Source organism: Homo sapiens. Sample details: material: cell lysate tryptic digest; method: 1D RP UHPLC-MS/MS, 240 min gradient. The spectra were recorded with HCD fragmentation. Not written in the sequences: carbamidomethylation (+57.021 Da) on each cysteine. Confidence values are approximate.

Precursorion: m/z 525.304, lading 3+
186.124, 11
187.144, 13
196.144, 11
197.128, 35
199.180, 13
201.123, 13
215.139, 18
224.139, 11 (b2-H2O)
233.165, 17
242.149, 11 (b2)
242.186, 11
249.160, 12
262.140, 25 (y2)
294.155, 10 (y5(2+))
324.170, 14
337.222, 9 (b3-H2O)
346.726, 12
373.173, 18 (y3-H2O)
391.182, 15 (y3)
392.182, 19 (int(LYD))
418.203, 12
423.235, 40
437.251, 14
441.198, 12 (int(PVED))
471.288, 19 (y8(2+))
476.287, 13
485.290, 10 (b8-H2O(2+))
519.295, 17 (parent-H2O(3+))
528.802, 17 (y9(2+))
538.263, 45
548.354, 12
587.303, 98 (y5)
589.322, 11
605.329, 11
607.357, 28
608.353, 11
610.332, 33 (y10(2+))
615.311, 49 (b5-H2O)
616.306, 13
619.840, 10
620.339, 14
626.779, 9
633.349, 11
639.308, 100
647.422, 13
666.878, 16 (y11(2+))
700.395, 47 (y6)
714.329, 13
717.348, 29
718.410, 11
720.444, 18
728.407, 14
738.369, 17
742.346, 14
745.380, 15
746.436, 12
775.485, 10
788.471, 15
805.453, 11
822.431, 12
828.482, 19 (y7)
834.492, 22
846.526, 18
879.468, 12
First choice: QLLYDLKLPVEDK (99%)
Modifications: none | Formula: C73H120N16O22 | Matched intensity: 37% | Species: Homo sapiens | Measured neutral mass: 1572.890 Da | Residues the ladder does not order: Q1-L2, P9-V10, D12-K13